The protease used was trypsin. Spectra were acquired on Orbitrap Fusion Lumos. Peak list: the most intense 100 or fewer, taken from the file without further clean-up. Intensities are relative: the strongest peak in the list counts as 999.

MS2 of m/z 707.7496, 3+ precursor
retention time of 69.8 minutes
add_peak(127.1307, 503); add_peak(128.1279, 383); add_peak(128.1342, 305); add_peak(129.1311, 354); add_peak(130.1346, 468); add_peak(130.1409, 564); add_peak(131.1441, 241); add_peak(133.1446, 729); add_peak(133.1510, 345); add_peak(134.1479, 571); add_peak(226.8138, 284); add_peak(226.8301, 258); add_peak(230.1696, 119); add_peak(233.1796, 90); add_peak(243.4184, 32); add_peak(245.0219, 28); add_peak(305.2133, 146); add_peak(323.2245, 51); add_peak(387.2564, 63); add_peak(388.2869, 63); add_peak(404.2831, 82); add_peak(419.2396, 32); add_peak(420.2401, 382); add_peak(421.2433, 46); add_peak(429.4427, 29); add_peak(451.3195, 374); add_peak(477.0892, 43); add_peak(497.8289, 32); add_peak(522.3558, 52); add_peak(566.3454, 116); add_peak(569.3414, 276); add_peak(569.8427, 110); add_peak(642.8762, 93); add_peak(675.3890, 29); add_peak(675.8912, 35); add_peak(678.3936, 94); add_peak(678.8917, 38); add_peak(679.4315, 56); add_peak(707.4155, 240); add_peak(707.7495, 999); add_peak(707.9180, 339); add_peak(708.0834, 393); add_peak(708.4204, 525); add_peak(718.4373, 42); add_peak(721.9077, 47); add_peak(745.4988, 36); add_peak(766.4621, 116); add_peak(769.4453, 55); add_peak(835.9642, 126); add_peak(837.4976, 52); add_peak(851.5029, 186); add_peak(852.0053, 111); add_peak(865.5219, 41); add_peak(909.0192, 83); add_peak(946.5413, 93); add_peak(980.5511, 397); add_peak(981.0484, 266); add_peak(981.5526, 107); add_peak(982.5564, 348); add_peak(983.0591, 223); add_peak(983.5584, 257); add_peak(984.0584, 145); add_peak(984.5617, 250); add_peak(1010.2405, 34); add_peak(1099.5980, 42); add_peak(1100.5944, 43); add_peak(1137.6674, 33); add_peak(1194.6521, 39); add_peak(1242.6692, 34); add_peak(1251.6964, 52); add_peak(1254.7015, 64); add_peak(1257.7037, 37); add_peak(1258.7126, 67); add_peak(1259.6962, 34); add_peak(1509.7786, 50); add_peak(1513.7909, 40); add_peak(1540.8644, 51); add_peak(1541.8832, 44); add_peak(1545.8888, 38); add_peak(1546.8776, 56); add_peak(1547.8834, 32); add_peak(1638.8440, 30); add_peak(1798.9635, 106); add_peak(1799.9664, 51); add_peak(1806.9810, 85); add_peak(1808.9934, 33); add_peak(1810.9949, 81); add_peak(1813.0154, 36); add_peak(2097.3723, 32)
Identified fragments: y1 +K(tmtpro) (451.3195) | y2 +D (566.3454) | y3 +L (679.4315) | y4 +S (766.4621) | y5 +A (837.4976) | y7 +DF (1099.5980) | y10^2 +GK(tmtpro)I (851.5029) | b1 +(tmtpro)-N(deam) (420.2401) | b5 (1137.6674) | b5^2 (569.3414) | b6^2 +F (642.8762) | b7^2 +A (678.3936) | b8^2 +S (721.9077) | b10^2 +LD (835.9642) | b9-H2O^2 (769.4453) | prec^3 (707.7495) | int. GK(tmtpro)ID (718.4373) | tag ion (305.2133) | reporter (127.1307) | reporter (128.1279) | reporter (128.1342) | reporter (129.1311) | reporter (130.1346) | reporter (130.1409) | reporter (131.1441) | reporter (133.1446) | reporter (133.1510) | reporter (134.1479) | b1 iso1 (421.2433) | b5^2 iso1 (569.8427) | b7^2 iso1 (678.8917) | prec^3 iso1 (708.0834) | prec^3 iso2 (708.4204) | y10^2 iso1 (852.0053) | y7 iso1 (1100.5944)
Matches:
#1 (tmtpro)-N(deam)GK(tmtpro)IDFASLDK(tmtpro): 0.99
Modified residues: a TMTpro tag on the N-terminus, deamidation on N1, a TMTpro tag on K3 and a TMTpro tag on K11; Monoisotopic mass: 2120.2299 Da; Bonds covered: 8 of 10; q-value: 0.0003; Protein match: 4-hydroxy-tetrahydrodipicolinate synthase (dapA, Q6MRM9); Organism: Bdellovibrio bacteriovorus; Neutral mass: 2120.227 Da; Stretches of unproven order: G2-I4